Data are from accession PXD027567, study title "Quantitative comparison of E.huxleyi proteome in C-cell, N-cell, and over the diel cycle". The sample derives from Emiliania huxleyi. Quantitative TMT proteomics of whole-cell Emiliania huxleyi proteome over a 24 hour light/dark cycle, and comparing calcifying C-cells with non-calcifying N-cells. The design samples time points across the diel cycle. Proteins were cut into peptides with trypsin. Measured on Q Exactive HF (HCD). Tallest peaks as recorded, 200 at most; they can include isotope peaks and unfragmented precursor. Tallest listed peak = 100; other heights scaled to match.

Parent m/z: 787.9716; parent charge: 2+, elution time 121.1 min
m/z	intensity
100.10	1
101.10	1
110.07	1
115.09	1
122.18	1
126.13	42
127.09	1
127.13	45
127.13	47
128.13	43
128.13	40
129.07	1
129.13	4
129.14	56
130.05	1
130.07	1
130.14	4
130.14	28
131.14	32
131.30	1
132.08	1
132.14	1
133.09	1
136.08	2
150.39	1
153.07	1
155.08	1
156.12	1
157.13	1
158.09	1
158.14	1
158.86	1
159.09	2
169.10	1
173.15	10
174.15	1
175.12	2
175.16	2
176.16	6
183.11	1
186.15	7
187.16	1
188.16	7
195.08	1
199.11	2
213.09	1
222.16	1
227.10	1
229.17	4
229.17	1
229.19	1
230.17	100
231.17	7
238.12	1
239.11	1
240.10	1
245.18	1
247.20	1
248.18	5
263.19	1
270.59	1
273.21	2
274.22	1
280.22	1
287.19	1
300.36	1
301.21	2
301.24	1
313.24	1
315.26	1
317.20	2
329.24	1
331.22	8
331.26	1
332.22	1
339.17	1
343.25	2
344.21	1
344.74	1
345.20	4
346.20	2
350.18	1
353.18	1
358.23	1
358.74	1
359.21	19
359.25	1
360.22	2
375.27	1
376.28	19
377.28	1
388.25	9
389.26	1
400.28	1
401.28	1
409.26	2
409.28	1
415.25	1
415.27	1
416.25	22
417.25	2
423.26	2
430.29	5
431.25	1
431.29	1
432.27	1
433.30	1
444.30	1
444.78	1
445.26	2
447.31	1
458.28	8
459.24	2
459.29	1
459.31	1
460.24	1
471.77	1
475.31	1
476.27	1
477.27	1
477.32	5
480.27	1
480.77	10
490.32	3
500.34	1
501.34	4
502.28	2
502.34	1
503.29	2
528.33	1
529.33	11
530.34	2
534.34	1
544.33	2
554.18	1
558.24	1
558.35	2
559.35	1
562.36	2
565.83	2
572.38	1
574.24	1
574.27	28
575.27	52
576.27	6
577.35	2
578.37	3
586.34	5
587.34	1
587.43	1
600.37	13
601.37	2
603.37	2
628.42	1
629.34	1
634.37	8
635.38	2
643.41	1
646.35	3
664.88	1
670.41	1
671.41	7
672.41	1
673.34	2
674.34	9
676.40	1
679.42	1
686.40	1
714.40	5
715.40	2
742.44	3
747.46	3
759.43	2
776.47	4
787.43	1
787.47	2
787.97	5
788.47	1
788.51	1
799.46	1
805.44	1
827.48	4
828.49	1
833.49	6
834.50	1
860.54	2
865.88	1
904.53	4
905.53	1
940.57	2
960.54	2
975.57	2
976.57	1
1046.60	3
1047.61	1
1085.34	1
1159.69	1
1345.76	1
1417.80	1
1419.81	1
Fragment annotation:
  376.28 y(1)
  477.32 y(2)
  578.37 y(3)
  679.42 y(4)
  776.47 y(5)
  833.49 y(6)
  904.53 y(7)
  975.57 y(8)
  1046.60 y(9)
  1159.69 y(10)
  416.25 b(1)
  529.33 b(2)
  600.37 b(3)
  671.41 b(4)
  742.44 b(5)
  799.46 b(6)
  359.25 y(1)-17
  459.31 y(2)-18
  388.25 a(1)
  501.34 a(2)
  572.38 a(3)
  643.41 a(4)
  787.97 p(2+)
  159.09 immonium W
  230.17 tag ion
  126.13 reporter ion
  127.13 reporter ion
  127.13 reporter ion
  128.13 reporter ion
  128.13 reporter ion
  129.13 reporter ion
  129.14 reporter ion
  130.14 reporter ion
  130.14 reporter ion
  131.14 reporter ion
  132.14 reporter ion+i
  231.17 tag ion+i
  377.28 y(1)+i
  389.26 a(1)+i
  417.25 b(1)+i
  502.34 a(2)+i
  530.34 b(2)+i
  601.37 b(3)+i
  672.41 b(4)+i
  788.47 p(2+)+i
  834.50 y(6)+i
  905.53 y(7)+i
  976.57 y(8)+i
  1047.61 y(9)+i
Likeliest peptide: (+229.16)-WIAAAGPTTTK(+229.16) (0.99)
Error: +3.3 ppm; Share of listed intensity explained: 64%; Backbone bonds with an ion: 10 of 10; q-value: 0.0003; Observed mass: 1573.929 Da; Order not fixed by the main ion series: none